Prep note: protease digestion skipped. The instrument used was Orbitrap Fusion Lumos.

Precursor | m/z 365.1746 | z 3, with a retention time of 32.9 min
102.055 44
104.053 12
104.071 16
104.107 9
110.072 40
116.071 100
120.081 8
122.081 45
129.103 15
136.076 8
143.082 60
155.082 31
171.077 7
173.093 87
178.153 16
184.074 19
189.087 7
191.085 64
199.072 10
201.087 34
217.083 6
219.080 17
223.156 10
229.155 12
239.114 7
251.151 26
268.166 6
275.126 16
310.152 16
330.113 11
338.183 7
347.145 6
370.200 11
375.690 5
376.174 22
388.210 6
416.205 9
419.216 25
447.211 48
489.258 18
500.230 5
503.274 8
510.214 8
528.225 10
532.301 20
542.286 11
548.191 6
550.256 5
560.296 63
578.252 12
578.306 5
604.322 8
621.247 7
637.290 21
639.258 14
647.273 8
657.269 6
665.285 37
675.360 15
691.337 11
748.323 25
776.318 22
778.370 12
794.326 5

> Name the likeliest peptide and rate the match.
AESMATHHLP
How sure: secure
Other contenders: none in contention

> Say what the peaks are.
[(116.071, "y1"), (229.155, "y2"), (503.274, "y4"), (604.322, "y5"), (675.360, "y6"), (338.183, "y6²⁺"), (201.087, "b2"), (173.093, "a2"), (310.152, "internal ATH"), (376.174, "internal THH"), (388.210, "internal HHL"), (447.211, "internal ATHH"), (489.258, "internal THHL"), (102.055, "imm E"), (104.053, "imm M"), (110.072, "imm H")]

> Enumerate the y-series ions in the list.
y1, y2, y4, y5 and y6.